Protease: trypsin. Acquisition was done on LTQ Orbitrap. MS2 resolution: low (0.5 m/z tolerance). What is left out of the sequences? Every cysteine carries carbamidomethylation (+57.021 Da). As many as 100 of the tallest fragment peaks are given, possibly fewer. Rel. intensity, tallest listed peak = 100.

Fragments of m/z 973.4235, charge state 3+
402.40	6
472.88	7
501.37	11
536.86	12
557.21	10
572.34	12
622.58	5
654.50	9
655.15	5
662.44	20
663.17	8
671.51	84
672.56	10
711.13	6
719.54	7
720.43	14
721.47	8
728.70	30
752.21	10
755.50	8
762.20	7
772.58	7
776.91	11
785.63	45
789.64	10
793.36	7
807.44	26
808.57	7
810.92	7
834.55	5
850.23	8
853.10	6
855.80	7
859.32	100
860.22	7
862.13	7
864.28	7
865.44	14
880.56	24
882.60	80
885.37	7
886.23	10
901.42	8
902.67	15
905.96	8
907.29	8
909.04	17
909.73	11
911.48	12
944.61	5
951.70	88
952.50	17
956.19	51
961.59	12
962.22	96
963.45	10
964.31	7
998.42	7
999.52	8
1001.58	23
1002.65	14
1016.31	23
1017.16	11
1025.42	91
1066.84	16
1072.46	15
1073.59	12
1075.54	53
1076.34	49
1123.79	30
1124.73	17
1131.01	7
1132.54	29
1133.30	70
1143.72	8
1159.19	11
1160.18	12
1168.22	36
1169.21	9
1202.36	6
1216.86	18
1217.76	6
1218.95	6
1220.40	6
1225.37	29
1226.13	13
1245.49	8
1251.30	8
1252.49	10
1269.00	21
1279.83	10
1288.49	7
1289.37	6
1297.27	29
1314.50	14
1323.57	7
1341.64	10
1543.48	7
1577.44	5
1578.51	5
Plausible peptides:
  TGS[Phospho]GSNANTFNAFNNPTAAGHSGGGFGGLR: 55%
  T[Phospho]GSGSNANTFNAFNNPTAAGHSGGGFGGLR: 25%
  TGSGS[Phospho]NANTFNAFNNPTAAGHSGGGFGGLR: 15%
Neutral mass: 2917.249 Da
Fragment assignments for the leading candidate:
y4 402.40
y10²⁺ 472.88
y11²⁺ 501.37
y12²⁺ 536.86
b7-H3PO4 557.21
y13²⁺ 572.34
b7 655.15
y15-H2O²⁺ 662.44
y7 663.17
y15²⁺ 671.51
y8 720.43
y8 iso1 721.47
y16²⁺ 728.70
b8-NH3 752.21
y17²⁺ 785.63
b15²⁺ 789.64
y9 807.44
y9 iso1 808.57
y18²⁺ 859.32
y27³⁺ 865.44
y10 944.61
y20²⁺ 951.70
y11 1001.58
y11 iso1 1002.65
y21²⁺ 1025.42
y12 1072.46
y12 iso1 1073.59
y22²⁺ 1075.54
y23²⁺ 1132.54
y13 1143.72
y24-H2O²⁺ 1159.19
y24²⁺ 1168.22
b12 1202.36
y25²⁺ 1225.37
y26²⁺ 1269.00
y27²⁺ 1297.27
y15 1341.64
b15 1577.44
b15 iso1 1578.51